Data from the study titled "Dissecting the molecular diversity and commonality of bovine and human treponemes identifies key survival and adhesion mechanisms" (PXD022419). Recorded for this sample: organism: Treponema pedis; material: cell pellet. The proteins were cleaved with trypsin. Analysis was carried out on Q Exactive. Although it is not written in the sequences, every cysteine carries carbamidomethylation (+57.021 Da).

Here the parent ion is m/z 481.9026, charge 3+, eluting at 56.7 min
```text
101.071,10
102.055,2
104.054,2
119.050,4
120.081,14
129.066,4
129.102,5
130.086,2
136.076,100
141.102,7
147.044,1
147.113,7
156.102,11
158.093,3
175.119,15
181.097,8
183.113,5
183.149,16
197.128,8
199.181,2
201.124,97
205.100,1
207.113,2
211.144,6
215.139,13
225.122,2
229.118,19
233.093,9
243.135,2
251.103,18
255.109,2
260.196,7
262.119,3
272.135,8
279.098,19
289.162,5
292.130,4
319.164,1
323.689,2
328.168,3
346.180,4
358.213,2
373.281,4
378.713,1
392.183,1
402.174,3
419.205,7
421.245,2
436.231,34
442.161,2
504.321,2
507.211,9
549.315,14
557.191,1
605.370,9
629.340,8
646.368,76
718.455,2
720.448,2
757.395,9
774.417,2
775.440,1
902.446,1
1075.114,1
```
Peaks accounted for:
* 175.12 = y1
* 289.16 = y2
* 436.23 = y3
* 549.32 = y4
* 646.37 = y5
* 323.69 = y5^2
* 229.12 = b2
* 392.18 = b3
* 507.21 = b4
* 158.09 = y1-17
* 272.14 = y2-17
* 419.21 = y3-17
* 629.34 = y5-17
* 757.40 = y6-17
* 201.12 = a2
* 183.15 = int(PI-28)
* 211.14 = int(PI)
* 251.10 = int(YD-28)
* 262.12 = int(FN)
* 279.10 = int(YD)
* 292.13 = int(YQ)
* 358.21 = int(PIF)
* 442.16 = int(YDY)
* 101.07 = imm Q
* 120.08 = imm F
* 136.08 = imm Y
Candidates, best first:
* DIYDYQPIFNR [confident]
Modified residues: none
Error: +2.0 ppm
Explained intensity: 77%
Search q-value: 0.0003
Observed mass: 1442.686 Da
Order taken from the database: D1-I2, Y5-Q6
Likely also present: ELLTMILK (2+, m/z 480.79): y1 147.11, b2 243.14, y2 260.20, y3 373.28, y4 504.32, y5 605.37, y6 718.46